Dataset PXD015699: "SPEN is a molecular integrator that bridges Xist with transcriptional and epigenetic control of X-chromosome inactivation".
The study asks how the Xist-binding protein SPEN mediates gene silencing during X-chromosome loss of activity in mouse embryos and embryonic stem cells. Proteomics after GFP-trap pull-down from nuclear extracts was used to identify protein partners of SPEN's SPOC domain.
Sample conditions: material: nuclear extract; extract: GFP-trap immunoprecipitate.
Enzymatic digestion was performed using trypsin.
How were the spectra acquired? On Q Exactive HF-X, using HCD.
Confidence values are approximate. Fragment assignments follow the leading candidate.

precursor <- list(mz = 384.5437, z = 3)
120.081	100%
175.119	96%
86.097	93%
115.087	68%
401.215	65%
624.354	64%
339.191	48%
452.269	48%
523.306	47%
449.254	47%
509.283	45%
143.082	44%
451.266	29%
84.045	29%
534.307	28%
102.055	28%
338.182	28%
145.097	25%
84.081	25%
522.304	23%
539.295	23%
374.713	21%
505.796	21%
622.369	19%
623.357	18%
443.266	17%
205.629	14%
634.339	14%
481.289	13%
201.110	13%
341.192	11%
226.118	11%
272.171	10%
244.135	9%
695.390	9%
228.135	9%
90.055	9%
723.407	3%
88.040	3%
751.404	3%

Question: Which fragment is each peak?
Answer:
175.119 → y1
401.215 → y3
201.110 → y3(2+)
341.192 → b3
509.283 → b5
622.369 → b6
751.404 → b7
481.289 → a5
84.045 → immonium E-H2O
86.097 → immonium L/I
102.055 → immonium E

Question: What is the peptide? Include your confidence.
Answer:
1. SRPPALEPER | 0.99